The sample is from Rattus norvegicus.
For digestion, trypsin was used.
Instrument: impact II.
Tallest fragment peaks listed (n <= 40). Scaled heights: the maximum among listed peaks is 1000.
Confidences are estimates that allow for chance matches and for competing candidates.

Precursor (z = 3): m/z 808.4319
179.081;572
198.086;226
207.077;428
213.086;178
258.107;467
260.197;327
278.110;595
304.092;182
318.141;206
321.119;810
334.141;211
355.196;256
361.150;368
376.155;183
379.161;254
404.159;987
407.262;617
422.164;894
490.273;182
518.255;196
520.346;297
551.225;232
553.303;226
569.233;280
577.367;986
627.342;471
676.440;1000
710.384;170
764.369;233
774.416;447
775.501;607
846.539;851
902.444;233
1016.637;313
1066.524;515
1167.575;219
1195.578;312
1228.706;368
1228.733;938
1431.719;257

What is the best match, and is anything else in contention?
[Carbamyl]-YNTFGEALKQPDGIAVVGIFLK
Assignment confidence: fairly confident

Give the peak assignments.
ion	m/z
y2	260.197
y3	407.262
y4	520.346
y5	577.367
y6	676.440
y7	775.501
y8	846.539
y10	1016.637
y12	1228.733
b1	207.077
b2	321.119
b3	422.164
b4	569.233
b10	1195.578
b2-NH3	304.092
b3-H2O	404.159
b4-H2O	551.225
a1	179.081
a10	1167.575
internal PD	213.086
internal GEA	258.107
internal FGE	334.141

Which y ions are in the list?
y2, y3, y4, y5, y6, y7, y8, y10 and y12.

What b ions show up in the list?
b1, b2, b3, b4 and b10.